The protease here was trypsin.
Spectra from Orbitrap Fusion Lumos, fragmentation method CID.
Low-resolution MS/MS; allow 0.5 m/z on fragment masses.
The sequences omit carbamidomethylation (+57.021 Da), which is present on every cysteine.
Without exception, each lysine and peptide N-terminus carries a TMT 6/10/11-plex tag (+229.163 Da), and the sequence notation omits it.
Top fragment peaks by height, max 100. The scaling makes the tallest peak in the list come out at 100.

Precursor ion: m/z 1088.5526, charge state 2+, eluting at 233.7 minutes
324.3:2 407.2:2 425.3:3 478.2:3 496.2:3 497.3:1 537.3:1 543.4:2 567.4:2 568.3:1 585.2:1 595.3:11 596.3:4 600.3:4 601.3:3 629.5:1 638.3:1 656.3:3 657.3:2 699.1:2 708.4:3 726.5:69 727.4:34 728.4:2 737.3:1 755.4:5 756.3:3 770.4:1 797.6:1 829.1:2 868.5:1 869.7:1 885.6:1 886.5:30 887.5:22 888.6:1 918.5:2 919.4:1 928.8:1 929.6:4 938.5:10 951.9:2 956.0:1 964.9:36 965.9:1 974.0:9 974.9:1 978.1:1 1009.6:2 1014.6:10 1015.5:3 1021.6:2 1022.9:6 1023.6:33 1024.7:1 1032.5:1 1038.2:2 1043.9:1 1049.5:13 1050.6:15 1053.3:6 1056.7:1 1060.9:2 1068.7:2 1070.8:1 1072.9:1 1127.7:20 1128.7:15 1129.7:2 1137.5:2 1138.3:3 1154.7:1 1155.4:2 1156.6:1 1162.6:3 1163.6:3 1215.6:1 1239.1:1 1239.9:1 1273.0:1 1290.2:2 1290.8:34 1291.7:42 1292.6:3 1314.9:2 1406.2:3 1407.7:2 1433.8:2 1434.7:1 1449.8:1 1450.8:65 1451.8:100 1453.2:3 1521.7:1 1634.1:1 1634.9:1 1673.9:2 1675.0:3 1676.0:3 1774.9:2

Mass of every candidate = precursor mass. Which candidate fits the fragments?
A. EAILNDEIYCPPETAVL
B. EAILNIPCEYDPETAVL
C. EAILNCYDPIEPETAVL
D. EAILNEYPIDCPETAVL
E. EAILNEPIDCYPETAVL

Option A. Matched b and y ion counts: 16 for A, 6 for B, 6 for C, 7 for D and 6 for E.

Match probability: 99%
Ion assignments: 543.4 b3+ | 656.3 b4+ | 708.4 y7-H2O+ | 726.5 y7+ | 727.4 y7+ isotope | 886.5 y8+ | 1014.6 b7+ | 1015.5 b7+ isotope | 1049.5 y9+ | 1127.7 b8+ | 1128.7 b8+ isotope | 1162.6 y10+ | 1290.8 b9+ | 1291.7 y11+ | 1292.6 y11+ isotope | 1450.8 b10+